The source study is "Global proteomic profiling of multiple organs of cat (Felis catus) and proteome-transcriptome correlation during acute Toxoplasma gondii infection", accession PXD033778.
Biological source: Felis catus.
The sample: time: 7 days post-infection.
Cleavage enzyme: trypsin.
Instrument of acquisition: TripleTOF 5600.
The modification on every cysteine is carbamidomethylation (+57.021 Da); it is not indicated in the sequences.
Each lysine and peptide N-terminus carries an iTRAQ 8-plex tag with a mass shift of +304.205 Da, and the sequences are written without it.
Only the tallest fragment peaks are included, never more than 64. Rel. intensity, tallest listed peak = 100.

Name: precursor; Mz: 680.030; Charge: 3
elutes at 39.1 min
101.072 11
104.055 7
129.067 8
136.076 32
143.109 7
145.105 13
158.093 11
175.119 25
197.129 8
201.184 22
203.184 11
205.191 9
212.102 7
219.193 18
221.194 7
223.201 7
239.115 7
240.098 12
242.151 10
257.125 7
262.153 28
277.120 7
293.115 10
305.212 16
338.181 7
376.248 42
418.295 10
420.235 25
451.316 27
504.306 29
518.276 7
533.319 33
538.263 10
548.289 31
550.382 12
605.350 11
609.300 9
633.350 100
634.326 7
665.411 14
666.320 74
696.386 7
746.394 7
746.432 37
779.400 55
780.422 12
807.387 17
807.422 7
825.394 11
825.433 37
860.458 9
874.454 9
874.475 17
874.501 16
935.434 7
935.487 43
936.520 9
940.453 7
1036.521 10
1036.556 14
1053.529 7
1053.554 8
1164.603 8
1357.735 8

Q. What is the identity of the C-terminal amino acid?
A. Arginine, symbol R.

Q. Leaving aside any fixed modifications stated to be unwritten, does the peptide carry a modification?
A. No, none to report.

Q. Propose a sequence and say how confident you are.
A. AQELQQTGVLGAFESR [very strong]

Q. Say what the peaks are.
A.
| m/z | ion |
|---|---|
| 633.350 | b(3) |
| 666.320 | y(6) |
| 779.400 | y(7) |
| 935.487 | y(9) |
| 376.248 | b(1) |
| 746.432 | b(4) |
| 504.306 | b(2) |
| 262.153 | y(2) |
| 175.119 | y(1) |
| 305.212 | cleaved tag |
| 874.501 | b(5) |
| 1036.556 | y(10) |
| 101.072 | imm(Q) |
| 158.093 | y(1)-NH3 |
| 605.350 | a(3) |
| 242.151 | internal LQ |
| 538.263 | y(4) |
| 609.300 | y(5) |
| 860.458 | y(8)-H2O |
| 129.067 | internal GA |
| 1164.603 | y(11) |
| 257.125 | internal QQ |
| 277.120 | internal FE |

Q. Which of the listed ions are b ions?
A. b1, b2, b3, b4 and b5.

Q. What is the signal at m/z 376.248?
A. You are looking at b(1) at m/z 376.248, which corresponds to the first residue (A), charge 1+.

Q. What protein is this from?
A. Laminin subunit beta 2 (LAMB2, A0ABI8ASV9), residues 1218 to 1233.